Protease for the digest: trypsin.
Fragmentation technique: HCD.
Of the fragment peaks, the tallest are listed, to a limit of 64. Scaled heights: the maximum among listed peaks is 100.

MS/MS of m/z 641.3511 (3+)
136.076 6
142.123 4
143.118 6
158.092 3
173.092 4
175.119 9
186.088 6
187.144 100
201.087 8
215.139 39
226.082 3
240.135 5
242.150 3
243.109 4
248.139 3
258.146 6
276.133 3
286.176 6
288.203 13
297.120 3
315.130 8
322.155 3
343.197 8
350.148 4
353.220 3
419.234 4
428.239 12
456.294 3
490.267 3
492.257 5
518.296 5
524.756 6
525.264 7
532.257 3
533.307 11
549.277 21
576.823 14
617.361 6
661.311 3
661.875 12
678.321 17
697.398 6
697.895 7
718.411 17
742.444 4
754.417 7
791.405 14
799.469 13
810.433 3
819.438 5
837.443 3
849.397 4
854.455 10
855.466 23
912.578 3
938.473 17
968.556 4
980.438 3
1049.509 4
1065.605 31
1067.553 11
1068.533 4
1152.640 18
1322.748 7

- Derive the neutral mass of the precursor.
  With 1.00728 as the proton mass, (m/z − 1.00728) × 3 = 1921.031 Da.

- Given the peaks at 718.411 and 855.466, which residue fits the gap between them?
  The separation is 137.055, consistent with histidine (H) at residue mass 137.059.

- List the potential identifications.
  TLAENAGLSPIHTVTELR (99%)

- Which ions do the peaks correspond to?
  y1-NH3 at 158.09; internal AE-CO at 173.09; y1 at 175.12; internal NA at 186.09; a2 at 187.14; internal AE at 201.09; b2 at 215.14; internal GLS-H2O at 240.14; internal AGL at 242.15; internal NAG at 243.11; internal GLS at 258.15; b3 at 286.18; y2 at 288.20; internal AEN-H2O at 297.12; internal AEN at 315.13; y7-H2O(2+) at 419.23; y7(2+) at 428.24; y4 at 518.30; y9(2+) at 533.31; y10(2+) at 576.82; y5 at 617.36; y12(2+) at 661.88; y13(2+) at 697.40; y13(2+) 13C at 697.90; y6 at 718.41; y14(2+) at 754.42; y15-NH3(2+) at 810.43; y16(2+) at 854.46; y7 at 855.47; y8 at 968.56; y9 at 1065.61; y10 at 1152.64; y12 at 1322.75

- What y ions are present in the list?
  y1, y2, y4, y5, y6, y7, y8, y9, y10, y12, y13, y14 and y16.

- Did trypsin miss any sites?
  No missed sites.

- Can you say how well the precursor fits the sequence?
  m/z (calc) = 641.3496; error = +2.4 ppm.

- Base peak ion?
  m/z 187.144 = a2; the first 2 residues (TL), charge 1+, minus CO.